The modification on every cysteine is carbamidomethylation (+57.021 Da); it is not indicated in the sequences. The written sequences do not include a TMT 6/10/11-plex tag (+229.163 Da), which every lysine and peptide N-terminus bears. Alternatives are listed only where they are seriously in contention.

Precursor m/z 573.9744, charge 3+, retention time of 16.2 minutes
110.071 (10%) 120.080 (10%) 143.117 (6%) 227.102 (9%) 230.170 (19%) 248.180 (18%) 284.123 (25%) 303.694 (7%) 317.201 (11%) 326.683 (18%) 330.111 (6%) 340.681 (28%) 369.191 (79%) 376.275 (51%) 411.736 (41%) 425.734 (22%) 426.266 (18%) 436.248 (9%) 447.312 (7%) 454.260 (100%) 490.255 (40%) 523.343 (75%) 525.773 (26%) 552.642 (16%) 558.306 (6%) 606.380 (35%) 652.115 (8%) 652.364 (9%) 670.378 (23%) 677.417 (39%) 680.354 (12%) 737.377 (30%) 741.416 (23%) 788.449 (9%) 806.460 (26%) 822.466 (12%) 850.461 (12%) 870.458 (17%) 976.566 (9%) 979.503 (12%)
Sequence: SHPEGIEAM[Oxidation]FK (confidence 99%)
Formula: C71[13C]8H124N16[15N]2O22S; Theoretical neutral mass: 1718.9067 Da; Protein: Aminopeptidase (CTHT_0067310, G0SGR7); Residues: 787-797; Taxon: Chaetomium thermophilum
Explained peaks:
110.07	Imm-H
120.08	Imm-F
227.10	PE internal
230.17	cleaved tag
284.12	PEG internal
317.20	b1
340.68	b4 2+
369.19	b5 2+
376.28	y1
425.73	b6 2+
426.27	a2
436.25	b2-H2O
454.26	b2
490.26	b7 2+
523.34	y2
525.77	b8 2+
552.64	p-CH4SO 3+
606.38	y3-CH4SO
652.36	y3-H2O
670.38	y3
677.42	y4-CH4SO
680.35	b4
737.38	b5
741.42	y4
806.46	y5-CH4SO
822.47	a6
850.46	b6
870.46	y5
976.57	y7-CH4SO
979.50	b7

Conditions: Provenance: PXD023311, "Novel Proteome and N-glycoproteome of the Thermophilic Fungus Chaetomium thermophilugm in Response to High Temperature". Sample species: Thermochaetoides thermophila. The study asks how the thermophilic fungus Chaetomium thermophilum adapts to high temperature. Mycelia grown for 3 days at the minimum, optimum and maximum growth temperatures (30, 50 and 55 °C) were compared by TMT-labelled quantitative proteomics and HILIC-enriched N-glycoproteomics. Sample details: strain: CGMCC 3.17990; material: mycelium; medium: CCM medium; time: 3 days growth; temperature: 30, 50 and 55 °C mixed in one TMT set; fraction: 14. Proteolytic enzyme: trypsin. Instrument: Q Exactive Plus (fragmentation by HCD).